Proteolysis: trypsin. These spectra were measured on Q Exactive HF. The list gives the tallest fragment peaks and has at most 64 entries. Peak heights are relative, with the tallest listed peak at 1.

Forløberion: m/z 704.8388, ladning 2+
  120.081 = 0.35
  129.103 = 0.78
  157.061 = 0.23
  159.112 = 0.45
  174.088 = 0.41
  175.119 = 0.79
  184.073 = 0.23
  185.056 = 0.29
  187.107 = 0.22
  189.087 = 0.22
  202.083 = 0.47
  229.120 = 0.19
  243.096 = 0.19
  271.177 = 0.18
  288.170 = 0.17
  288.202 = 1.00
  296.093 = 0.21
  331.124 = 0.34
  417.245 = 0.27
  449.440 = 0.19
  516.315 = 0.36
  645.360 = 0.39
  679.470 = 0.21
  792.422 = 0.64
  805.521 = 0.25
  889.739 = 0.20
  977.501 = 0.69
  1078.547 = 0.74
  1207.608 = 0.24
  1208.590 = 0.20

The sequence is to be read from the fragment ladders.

The precursor ion (m/z 704.8388, charge 2+) has a neutral mass of 1407.663 Da.

y ions in order from the C-terminus, measured from water plus a proton (19.018):
y1 175.119: +156.101 = R
y2 288.202: +113.083 = L/I
y3 417.245: +129.043 = E
y4 516.315: +99.070 = V
y5 645.360: +129.045 = E
y6 792.422: +147.062 = F
y8 977.501: +185.079 = possibly A + N, or G + Q
y9 1078.547: +101.046 = T
y10 1207.608: +129.061 = E
Between the last y ion and the whole peptide (MH+): 201.06 = possibly N + S

b fragments, read from the N-terminus, starting with one proton (1.007):
b2 202.083: +201.076 = possibly N + S
b3 331.124: +129.041 = E

Reading, N- to C-terminus: [gap 201.076]ET[gap 185.079]FEVELR (unresolved stretches are given as masses). I and L are not distinguished.

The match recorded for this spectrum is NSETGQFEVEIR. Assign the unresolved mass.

201.076 = NS (calculated 201.075)
185.079 = GQ (calculated 185.080)
Calculated mass 1407.663 Da; observed 1407.663 Da.

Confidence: 0.99
Matched peaks:
mz,ion
175.12,y1
288.20,y2
417.25,y3
516.32,y4
645.36,y5
792.42,y6
977.50,y8
1078.55,y9
1207.61,y10
202.08,b2
331.12,b3
271.18,y2-17
184.07,b2-18
185.06,b2-17
174.09,a2
229.12,EV internal
120.08,imm. F